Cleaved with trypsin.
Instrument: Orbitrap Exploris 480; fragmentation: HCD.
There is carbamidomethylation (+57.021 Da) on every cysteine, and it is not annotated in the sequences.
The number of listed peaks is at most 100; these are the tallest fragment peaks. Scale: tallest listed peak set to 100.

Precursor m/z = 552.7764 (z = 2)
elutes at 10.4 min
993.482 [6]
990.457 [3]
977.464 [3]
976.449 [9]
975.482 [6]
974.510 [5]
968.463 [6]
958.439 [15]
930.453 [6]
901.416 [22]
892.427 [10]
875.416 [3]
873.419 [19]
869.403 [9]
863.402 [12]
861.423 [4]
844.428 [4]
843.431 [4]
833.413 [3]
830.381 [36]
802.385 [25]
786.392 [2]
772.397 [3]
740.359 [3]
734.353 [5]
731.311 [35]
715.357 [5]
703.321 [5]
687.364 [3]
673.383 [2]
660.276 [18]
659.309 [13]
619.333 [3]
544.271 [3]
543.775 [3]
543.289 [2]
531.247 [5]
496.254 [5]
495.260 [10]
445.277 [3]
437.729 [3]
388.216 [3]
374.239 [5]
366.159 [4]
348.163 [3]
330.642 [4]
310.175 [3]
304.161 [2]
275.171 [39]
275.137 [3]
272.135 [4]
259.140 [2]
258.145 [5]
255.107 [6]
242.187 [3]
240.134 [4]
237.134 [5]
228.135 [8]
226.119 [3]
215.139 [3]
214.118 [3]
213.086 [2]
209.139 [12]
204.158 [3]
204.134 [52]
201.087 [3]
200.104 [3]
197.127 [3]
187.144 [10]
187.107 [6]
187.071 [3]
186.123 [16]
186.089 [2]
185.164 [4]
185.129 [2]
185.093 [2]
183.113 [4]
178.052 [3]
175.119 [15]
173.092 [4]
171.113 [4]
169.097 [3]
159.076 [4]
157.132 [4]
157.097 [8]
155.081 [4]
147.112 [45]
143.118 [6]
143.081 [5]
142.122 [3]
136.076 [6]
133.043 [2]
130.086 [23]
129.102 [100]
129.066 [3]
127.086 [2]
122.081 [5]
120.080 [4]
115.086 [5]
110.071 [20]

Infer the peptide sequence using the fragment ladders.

A precursor at m/z 552.7764 with charge 2+ means a neutral mass of 1103.538 Da.

We read the y series from the C-terminus, starting from water plus a proton (19.018):
y1 147.112: +128.094 = K
y2 204.134: +57.022 = G
y3 275.171: +71.037 = A
y4 374.239: +99.068 = V
y5 445.277: +71.038 = A
y7 734.353: +289.076 = a gap consistent with C(+57.02) + E
y8 833.413: +99.060 = V
From: last y ion; to: whole peptide (MH+); difference: 271.13 = a gap consistent with D + R

Take a proton (1.007) as the start and read the b series from the N-terminus:
b2 272.135: +271.128 = a gap consistent with D + R
b? 660.276: +388.141 = an unassigned stretch
b? 731.311: +71.035 = A
b? 830.381: +99.070 = V
b? 901.416: +71.035 = A
b? 958.439: +57.023 = G
MH+ less water exceeds the last b ion by 128.10, corresponding to K

Together the steps give <271.128>V<289.076>AVAGK, with each open stretch written as its mass.

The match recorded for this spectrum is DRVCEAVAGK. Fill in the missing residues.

- DR: calculated 271.128, observed 271.128
- C[Carbamidomethyl]E: calculated 289.073, observed 289.076
Its calculated mass is 1103.539 Da, and the precursor gives 1103.538.

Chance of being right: 99%
Peak assignments:
m/z 129.07: int AG
m/z 129.10: y1-H2O
m/z 130.09: y1-NH3
m/z 133.04: imm C(cam)
m/z 143.12: int AV-CO
m/z 147.11: y1
m/z 171.11: int AV
m/z 173.09: int EA-CO
m/z 186.12: y2-H2O
m/z 187.11: y2-NH3
m/z 201.09: int EA
m/z 204.13: y2
m/z 228.14: int VAG
m/z 255.11: b2-NH3
m/z 258.15: y3-NH3
m/z 272.14: b2
m/z 275.17: y3
m/z 330.64: b5^2
m/z 366.16: b6^2
m/z 374.24: y4
m/z 445.28: y5
m/z 495.26: y9^2
m/z 543.78: parent-H2O^2
m/z 544.27: parent-H2O^2+i
m/z 660.28: b5
m/z 703.32: a6
m/z 731.31: b6
m/z 734.35: y7
m/z 802.39: a7
m/z 830.38: b7
m/z 833.41: y8
m/z 873.42: a8
m/z 901.42: b8
m/z 958.44: b9